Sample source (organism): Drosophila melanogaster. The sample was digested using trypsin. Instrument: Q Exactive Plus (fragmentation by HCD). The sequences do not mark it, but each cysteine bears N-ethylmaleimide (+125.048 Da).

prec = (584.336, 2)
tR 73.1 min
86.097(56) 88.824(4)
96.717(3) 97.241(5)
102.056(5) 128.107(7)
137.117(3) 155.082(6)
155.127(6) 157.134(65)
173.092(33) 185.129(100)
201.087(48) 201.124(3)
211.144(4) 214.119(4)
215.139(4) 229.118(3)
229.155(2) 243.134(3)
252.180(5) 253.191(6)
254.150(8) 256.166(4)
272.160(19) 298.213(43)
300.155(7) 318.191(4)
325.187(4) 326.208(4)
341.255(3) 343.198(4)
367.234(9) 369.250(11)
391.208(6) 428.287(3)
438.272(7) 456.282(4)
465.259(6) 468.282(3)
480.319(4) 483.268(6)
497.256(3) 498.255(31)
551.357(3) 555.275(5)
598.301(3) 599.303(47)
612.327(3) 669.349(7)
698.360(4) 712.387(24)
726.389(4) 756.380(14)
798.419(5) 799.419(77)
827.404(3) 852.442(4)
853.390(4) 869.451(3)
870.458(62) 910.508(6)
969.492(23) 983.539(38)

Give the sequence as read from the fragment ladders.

The precursor, m/z 584.336 with charge state 2+, has neutral mass 1166.657 Da.

y ladder from the C-terminus, baseline water + proton = 19.018:
y2 272.160: +253.142 = perhaps P + R (order unknown)
y4 498.255: +226.095 = perhaps E + P (order unknown)
y5 599.303: +101.048 = T
y6 712.387: +113.084 = L/I
y7 799.419: +87.032 = S
y8 870.458: +71.039 = A
How far from the last y ion to MH+? 297.21 = a stretch of undetermined residues

Here is the b series, read from the N-terminus and starting from a proton (1.007):
b2 185.129: +184.122 = perhaps A + L/I (order unknown)
b3 298.213: +113.084 = L/I
b4 369.250: +71.037 = A
b5 456.282: +87.032 = S
b 983.539: +527.257 = a stretch of undetermined residues
Remaining mass between the last b ion and MH+ - H2O: 166.12 = R(+10.01)

The complement of y 272.160 lies 87.03 from b 983.539: S

Result: (184.122 Da)LASLT(226.095 Da)SR(+10.01), incomplete where a mass is shown. Mass does not tell L from I, so L stands for either.

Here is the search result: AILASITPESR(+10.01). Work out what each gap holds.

The gap of 184.122 is AI, calculated 184.121.
The gap of 226.095 is PE, calculated 226.095.
The whole peptide comes to 1166.653 Da, against 1166.657 measured.

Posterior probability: 99%
Ions assigned:
  272.160 y2 +SR(+10.01)
  498.255 y4 +PE
  599.303 y5 +T
  300.155 y5++
  712.387 y6 +I
  799.419 y7 +S
  870.458 y8 +A
  185.129 b2 +AI
  298.213 b3 +L
  369.250 b4 +A
  456.282 b5 +S
  983.539 b10
  254.150 y2-H2O
  391.208 y7-H2O++
  852.442 y8-H2O
  483.268 y9-H2O++
  438.272 b5-H2O
  551.357 b6-H2O
  157.134 a2
  341.255 a4
  428.287 a5
  201.124 int(SI)
  215.139 int(IT)
  86.097 imm L/I
  102.056 imm E